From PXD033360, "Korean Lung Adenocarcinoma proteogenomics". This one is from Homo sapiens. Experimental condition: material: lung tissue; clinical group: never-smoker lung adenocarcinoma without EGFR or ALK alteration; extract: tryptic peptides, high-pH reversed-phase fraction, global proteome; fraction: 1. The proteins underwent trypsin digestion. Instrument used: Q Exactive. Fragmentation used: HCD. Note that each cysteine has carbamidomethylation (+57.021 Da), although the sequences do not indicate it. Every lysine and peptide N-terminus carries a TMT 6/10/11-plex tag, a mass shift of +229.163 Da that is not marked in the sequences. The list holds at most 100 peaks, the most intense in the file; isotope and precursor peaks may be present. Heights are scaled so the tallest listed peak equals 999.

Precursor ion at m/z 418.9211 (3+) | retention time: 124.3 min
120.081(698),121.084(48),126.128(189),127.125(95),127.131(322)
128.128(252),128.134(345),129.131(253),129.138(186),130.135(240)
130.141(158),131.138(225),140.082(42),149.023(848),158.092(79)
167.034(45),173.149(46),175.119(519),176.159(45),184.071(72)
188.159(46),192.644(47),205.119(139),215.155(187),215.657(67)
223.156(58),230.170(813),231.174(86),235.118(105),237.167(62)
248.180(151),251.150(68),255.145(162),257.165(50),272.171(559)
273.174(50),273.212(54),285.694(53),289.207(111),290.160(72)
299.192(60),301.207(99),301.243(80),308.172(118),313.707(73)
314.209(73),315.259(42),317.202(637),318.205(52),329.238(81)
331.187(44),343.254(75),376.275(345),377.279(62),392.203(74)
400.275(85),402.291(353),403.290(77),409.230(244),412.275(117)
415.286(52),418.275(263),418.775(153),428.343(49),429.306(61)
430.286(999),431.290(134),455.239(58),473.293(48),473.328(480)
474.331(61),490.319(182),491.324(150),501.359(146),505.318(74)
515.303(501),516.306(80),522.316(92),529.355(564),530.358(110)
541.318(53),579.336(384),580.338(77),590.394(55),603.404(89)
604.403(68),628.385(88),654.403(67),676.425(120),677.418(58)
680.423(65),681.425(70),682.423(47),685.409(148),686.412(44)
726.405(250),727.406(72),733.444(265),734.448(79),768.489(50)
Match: SIVFGIHPR, 0.99
Modified residues: only the fixed ones; Precursor error: -2.6 ppm; Intensity explained: 64%; Cleavages seen: 8 of 8; Precursor neutral mass: 1253.741 Da
What each peak is:
- 120.081: imm F
- 121.084: imm F 13C
- 126.128: tag reporter
- 127.125: tag reporter
- 127.131: tag reporter
- 128.128: tag reporter
- 128.134: tag reporter
- 129.131: tag reporter
- 129.138: tag reporter
- 130.135: tag reporter
- 130.141: tag reporter
- 131.138: tag reporter
- 158.092: y1-NH3
- 175.119: y1
- 205.119: y3^2
- 223.156: internal-IH-CO
- 230.170: tag ion
- 231.174: tag ion 13C
- 235.118: internal-HP
- 251.150: internal-IH
- 255.145: y2-NH3
- 272.171: y2
- 273.174: y2 13C
- 289.207: a1
- 308.172: internal-GIH
- 317.202: b1
- 318.205: b1 13C
- 392.203: y3-NH3
- 402.291: a2
- 403.290: a2 13C
- 409.230: y3
- 412.275: b2-H2O
- 430.286: b2
- 431.290: b2 13C
- 455.239: internal-FGIH
- 501.359: a3
- 522.316: y4
- 529.355: b3
- 530.358: b3 13C
- 579.336: y5
- 580.338: y5 13C
- 676.425: b4
- 726.405: y6
- 727.406: y6 13C
- 733.444: b5
- 734.448: b5 13C